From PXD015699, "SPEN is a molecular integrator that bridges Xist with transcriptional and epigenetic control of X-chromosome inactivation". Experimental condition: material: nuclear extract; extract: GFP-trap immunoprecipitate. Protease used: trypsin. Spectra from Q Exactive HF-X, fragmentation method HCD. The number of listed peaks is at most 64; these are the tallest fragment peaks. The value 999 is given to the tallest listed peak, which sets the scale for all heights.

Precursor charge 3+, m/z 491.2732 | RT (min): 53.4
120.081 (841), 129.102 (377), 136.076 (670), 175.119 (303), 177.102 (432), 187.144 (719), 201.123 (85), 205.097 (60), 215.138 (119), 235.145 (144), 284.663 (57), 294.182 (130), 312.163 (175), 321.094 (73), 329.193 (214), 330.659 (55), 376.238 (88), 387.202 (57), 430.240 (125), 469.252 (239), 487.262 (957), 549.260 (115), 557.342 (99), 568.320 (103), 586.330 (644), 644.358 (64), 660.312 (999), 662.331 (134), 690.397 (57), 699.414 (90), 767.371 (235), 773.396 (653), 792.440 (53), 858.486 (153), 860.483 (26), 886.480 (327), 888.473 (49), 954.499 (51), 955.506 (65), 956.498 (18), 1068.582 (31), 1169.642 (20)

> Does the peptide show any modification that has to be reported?
No.

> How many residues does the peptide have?
14 residues.

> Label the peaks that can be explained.
y1 = 175.119 | y3 = 329.193 | y4 = 430.240 | y5 = 487.262 | y6 = 586.330 | y7 = 699.414 | b6 = 660.312 | b6++ = 330.659 | b7 = 773.396 | b7++ = 387.202 | b8 = 886.480 | y3-NH3 = 312.163 | y5-H2O = 469.252 | y6-H2O = 568.320 | y6-H2O++ = 284.663 | a8 = 858.486

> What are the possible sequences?
MRSGIDILVGTPGR, probability 99%